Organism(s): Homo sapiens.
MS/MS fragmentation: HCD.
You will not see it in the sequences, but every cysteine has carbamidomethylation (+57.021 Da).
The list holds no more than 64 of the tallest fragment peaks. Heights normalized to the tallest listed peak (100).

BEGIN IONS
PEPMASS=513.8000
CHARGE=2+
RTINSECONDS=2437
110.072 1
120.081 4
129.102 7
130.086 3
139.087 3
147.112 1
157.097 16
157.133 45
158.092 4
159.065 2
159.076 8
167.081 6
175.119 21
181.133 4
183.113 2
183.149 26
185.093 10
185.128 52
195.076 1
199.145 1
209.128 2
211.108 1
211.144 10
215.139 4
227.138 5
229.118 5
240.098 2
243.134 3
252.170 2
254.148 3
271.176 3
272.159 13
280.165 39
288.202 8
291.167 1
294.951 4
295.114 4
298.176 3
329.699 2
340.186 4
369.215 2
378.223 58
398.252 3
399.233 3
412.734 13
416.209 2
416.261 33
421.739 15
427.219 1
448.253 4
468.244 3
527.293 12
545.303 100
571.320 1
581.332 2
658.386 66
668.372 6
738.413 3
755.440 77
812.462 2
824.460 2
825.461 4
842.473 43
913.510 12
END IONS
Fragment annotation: y4 545.303; y6 755.440; y5 658.386; y6++ 378.223; b2 185.128; a2 157.133; y7 842.473; int(SPL-H2O) 280.165; y3 416.261; int(PL-CO) 183.149; y1 175.119; int(SP-CO) 157.097; y7++ 421.739; y7-H2O++ 412.734; b3 272.159; y4-H2O 527.293; y8 913.510; int(SP) 185.093; int(PL) 211.144; y2 288.202; int(AS) 159.076; int(SP-H2O) 167.081; int(PLE) 340.186; y8-H2O++ 448.253; y1-NH3 158.092; int(LE-CO) 215.139; y6-NH3 738.413; y3-NH3 399.233; int(LE) 243.134; y2-NH3 271.176; int(SPL) 298.176; int(PLEQ) 468.244; y3-H2O 398.252; b3-H2O 254.148; int(PLEQL) 581.332; y7-H2O 824.460; b4 369.215; y5++ 329.699; int(SPLE) 427.219
Likeliest peptide: LASPLEQLR (prob. 99%)
Mods: none; Elemental formula: C45H79N13O14; Theoretical neutral mass: 1025.5869 Da; Mass error: -1.5 ppm; Bond coverage: 8 of 8; Protein match: Cyclin-D1-binding protein 1 (CCNDBP1, O95273); Position in protein: 14-22; Species: Homo sapiens; Neutral mass: 1025.585 Da; Order not shown by the fragments: none